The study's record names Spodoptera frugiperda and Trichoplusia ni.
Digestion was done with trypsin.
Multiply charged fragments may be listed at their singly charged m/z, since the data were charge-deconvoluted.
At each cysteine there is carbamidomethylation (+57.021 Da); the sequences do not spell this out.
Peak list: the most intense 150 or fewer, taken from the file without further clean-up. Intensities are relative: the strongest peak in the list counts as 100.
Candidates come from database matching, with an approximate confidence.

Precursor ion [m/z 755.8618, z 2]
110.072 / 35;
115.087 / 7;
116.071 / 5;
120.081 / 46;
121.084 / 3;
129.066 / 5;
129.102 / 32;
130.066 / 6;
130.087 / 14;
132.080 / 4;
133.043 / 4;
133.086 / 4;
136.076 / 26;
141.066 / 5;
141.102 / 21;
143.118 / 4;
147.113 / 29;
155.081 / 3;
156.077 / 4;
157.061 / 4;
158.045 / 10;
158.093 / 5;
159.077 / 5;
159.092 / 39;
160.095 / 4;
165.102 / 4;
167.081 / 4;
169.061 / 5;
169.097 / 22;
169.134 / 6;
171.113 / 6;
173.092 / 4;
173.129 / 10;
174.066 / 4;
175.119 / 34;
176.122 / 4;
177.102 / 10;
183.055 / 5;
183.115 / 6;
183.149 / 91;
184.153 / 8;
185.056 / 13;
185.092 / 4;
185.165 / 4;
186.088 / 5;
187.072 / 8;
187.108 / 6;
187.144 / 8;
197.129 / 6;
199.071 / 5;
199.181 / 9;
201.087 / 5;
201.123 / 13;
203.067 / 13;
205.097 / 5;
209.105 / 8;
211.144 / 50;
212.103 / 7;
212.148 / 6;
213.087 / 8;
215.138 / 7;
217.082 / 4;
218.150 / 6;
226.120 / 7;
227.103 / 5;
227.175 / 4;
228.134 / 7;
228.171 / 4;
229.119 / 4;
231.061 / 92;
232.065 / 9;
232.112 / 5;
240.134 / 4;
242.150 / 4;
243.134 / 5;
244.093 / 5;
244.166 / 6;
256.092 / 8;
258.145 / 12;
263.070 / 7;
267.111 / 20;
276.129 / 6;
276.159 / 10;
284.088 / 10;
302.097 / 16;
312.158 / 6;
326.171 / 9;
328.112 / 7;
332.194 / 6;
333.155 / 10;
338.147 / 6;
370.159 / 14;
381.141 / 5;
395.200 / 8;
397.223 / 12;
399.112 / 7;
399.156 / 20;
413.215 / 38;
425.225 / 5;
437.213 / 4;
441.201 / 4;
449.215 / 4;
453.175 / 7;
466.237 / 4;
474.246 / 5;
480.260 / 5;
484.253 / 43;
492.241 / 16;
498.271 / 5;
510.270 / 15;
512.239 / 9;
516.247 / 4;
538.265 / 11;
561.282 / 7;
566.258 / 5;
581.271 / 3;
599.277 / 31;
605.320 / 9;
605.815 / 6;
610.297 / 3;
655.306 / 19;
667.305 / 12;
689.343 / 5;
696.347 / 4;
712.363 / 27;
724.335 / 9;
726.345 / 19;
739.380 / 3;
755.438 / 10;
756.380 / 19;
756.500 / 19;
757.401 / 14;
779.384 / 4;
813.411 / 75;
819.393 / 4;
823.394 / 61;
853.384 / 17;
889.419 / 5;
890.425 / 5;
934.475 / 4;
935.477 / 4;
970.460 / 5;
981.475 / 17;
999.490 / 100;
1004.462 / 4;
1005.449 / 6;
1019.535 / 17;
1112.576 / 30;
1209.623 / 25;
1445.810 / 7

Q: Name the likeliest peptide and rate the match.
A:
* N(+0.98)DAPLWTIDAHEK 98%

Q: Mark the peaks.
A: 999.490: y8 | 231.061: b2 | 183.149: internal PL-CO | 813.411: y7 | 211.144: internal PL | 484.253: y4 | 159.092: W immonium | 413.215: y3 | 110.072: H immonium | 129.102: y1-H2O | 599.277: y5 | 1112.576: y9 | 147.113: y1 | 712.363: y6 | 1209.623: y10 | 169.097: internal AP | 141.102: internal AP-CO | 399.156: b4 | 267.111: internal HE | 981.475: y8-H2O | 302.097: b3 | 130.087: y1-NH3 | 203.067: a2 | 201.123: internal ID-CO | 397.223: internal PLW | 258.145: y2-H2O | 276.159: y2 | 284.088: b3-H2O | 512.239: b5 | 605.320: y10++ | 232.065: b2 isotope | 184.153: internal PL-CO isotope | 187.144: internal TI-CO | 395.200: y3-H2O | 187.072: internal DA | 209.105: internal AH | 453.175: internal DAHE | 215.138: internal TI | 338.147: internal AHE | 212.148: internal PL isotope | 197.129: internal TI-H2O | 159.077: internal DA-CO | 689.343: y12-H2O++ | 498.271: internal PLWT | 381.141: b4-H2O | 437.213: internal IDAH | 160.095: W immonium isotope | 229.119: internal ID | 466.237: y4-H2O | 516.247: internal WTID | 581.271: y5-H2O

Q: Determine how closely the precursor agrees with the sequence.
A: The m/z calculates to 755.8623, so the error is -0.6 ppm.

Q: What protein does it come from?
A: SFRICE_023975 (SFRICE_023975, A0A2H1X2Z1, Spodoptera frugiperda), residues 347 to 359.

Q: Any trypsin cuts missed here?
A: Missed sites: 0.

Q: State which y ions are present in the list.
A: y1, y2, y3, y4, y5, y6, y7, y8, y9 and y10.